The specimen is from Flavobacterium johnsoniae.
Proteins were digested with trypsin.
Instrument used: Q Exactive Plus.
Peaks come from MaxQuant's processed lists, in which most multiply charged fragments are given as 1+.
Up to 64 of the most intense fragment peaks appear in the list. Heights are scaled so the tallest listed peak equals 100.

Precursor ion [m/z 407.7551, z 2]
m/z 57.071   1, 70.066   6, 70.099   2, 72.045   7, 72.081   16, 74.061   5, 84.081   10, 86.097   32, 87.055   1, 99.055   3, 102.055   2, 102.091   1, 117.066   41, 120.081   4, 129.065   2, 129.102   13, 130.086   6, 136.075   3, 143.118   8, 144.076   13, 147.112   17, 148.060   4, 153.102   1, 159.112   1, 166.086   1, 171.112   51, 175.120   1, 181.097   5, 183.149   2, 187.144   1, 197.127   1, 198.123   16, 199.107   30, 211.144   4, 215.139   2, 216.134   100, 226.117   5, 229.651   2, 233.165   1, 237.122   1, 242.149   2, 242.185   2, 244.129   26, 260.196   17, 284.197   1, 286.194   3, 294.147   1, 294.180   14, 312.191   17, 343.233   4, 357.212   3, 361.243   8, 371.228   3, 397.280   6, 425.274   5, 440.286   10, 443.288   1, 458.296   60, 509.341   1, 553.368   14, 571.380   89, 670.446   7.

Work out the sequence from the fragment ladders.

Precursor: m/z 407.7551; charge: 2+; neutral mass: 813.496 Da.

y ladder, starting at 19.018 for water plus a proton, read from the C-terminus:
y1 147.112: +128.094 = K
y2 260.196: +113.084 = L/I
y3 361.243: +101.047 = T
y4 458.296: +97.053 = P
y5 571.380: +113.084 = L/I
y6 670.446: +99.066 = V
Gap between the last y ion and the whole peptide (MH+): 144.06 = S with the terminal +57.02

Series: b; read from: N-terminus; start: a proton (1.007):
b2 244.129: +243.122 = tentatively D + K, or R + S, order unknown
b3 357.212: +113.083 = L/I

Match = [Carbamidomethyl]-SVLPTIK, mass (calc.) = 813.496 Da. The mass differences alone cannot distinguish L from I.

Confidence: 85%
Labelled peaks: 70.066 [imm(P)] | 72.081 [imm(V)] | 74.061 [imm(T)] | 84.081 [imm(K-NH3)] | 86.097 [imm(L/I)] | 117.066 [a1] | 129.102 [y1-H2O] | 130.086 [y1-NH3] | 147.112 [y1] | 171.112 [internal PT-CO] | 181.097 [internal PT-H2O] | 183.149 [internal LP-CO] | 187.144 [internal TI-CO] | 197.127 [internal TI-H2O] | 199.107 [internal PT] | 211.144 [internal LP] | 215.139 [internal TI] | 216.134 [a2] | 226.117 [b2-H2O] | 229.651 [y4²⁺] | 242.185 [y2-H2O] | 244.129 [b2] | 260.196 [y2] | 286.194 [y5²⁺] | 294.180 [internal LPT-H2O] | 312.191 [internal LPT] | 343.233 [y3-H2O] | 357.212 [b3] | 361.243 [y3] | 425.274 [internal LPTI] | 440.286 [y4-H2O] | 458.296 [y4] | 553.368 [y5-H2O] | 571.380 [y5] | 670.446 [y6]